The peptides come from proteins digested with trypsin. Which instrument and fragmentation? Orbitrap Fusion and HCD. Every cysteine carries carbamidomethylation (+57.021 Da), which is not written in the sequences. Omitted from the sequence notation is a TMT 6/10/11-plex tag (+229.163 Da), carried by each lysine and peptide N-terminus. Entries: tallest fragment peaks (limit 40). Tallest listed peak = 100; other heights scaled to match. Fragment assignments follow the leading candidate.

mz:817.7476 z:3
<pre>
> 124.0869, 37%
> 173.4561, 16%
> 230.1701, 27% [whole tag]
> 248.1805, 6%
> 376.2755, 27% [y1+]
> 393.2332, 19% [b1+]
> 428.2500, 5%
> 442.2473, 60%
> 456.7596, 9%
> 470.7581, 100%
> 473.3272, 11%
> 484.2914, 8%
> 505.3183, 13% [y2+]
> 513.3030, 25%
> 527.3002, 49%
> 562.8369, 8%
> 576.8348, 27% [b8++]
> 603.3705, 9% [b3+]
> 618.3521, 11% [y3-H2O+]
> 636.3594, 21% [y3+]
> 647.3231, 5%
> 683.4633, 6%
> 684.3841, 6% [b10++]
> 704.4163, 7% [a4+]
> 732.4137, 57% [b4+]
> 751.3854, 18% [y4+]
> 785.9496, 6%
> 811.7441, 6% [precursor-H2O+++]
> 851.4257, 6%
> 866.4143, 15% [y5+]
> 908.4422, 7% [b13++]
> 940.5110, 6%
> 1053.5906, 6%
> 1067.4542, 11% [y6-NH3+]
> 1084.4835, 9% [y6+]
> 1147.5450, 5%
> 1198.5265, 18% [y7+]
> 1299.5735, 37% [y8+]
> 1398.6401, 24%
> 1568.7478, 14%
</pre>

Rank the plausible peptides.
YPIEHGIITNW(+31.99)DDMEK, 0.90